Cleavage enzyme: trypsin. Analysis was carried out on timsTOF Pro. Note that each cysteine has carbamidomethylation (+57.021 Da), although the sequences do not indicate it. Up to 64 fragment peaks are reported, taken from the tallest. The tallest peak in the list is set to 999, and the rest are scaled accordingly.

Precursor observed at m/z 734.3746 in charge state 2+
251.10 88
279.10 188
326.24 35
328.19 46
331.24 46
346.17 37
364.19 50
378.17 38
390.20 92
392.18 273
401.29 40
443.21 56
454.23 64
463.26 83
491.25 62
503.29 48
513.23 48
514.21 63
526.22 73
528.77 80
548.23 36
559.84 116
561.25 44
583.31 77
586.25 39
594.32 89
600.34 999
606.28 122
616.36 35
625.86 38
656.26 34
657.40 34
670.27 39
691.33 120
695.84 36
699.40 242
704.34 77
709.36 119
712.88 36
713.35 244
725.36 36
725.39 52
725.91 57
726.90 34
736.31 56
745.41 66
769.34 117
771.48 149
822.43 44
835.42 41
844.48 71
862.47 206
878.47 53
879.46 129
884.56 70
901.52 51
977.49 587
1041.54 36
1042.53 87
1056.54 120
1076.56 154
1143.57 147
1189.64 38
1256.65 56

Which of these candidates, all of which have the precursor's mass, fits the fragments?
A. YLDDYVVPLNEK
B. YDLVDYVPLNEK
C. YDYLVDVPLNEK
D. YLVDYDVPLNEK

Selected: B, YDLVDYVPLNEK. Matching the b and y ions to the spectrum gives 8 for A, 13 for B, 7 for C and 7 for D.

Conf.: 0.99
Assigned peaks: y3 = 390.20, y4 = 503.29, y5 = 600.34, y6 = 699.40, y7 = 862.47, y8 = 977.49, y9 = 1076.56, y10 = 1189.64, b2 = 279.10, b3 = 392.18, b4 = 491.25, b5 = 606.28, b6 = 769.34, y5-NH3 = 583.31, a2 = 251.10, a3 = 364.19, a4 = 463.26, parent-H2O 2+ = 725.36, internal DLV = 328.19, internal VDY = 378.17, internal PLNE = 454.23